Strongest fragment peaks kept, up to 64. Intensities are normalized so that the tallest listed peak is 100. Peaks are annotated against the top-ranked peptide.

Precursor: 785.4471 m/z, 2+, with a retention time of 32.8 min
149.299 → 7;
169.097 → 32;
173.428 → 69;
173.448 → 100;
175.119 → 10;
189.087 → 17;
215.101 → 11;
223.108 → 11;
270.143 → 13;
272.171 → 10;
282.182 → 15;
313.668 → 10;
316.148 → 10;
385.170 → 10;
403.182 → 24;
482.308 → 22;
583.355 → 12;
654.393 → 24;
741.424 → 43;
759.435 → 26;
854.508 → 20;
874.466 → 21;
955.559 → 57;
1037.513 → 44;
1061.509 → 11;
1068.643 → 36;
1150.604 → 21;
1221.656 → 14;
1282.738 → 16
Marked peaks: 955.56 -> y9+; 741.42 -> y7+; 1068.64 -> y10+; 654.39 -> y6+; 403.18 -> b4+; 482.31 -> y4+; 854.51 -> y8+; 189.09 -> b2+; 1282.74 -> y12+; 270.14 -> b3-H2O+; 583.36 -> y5+; 215.10 -> internal-VD; 385.17 -> b4-H2O+; 272.17 -> y2+; 316.15 -> internal-TVD; 175.12 -> y1+
ID: STVDVLTLSATPIPR (confidence 0.99)
PTMs: none; Chemical formula: C69H120N18O23; Share of listed intensity explained: 47%; Bonds covered: 12 of 14; From protein: Transcription-repair-coupling factor (mfd, Q181A0); Location: 762-776; Residues the ladder does not order: S1-T2, P12-I13

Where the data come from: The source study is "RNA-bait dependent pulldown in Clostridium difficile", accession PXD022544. The analysed material came from Clostridioides difficile 630. Conditions of this sample: strain: 630; material: cell lysate; extract: RNA-bait pull-down eluate (streptavidin beads). Protein digestion was performed with trypsin. The instrument was Orbitrap Fusion, and the fragmentation method was HCD.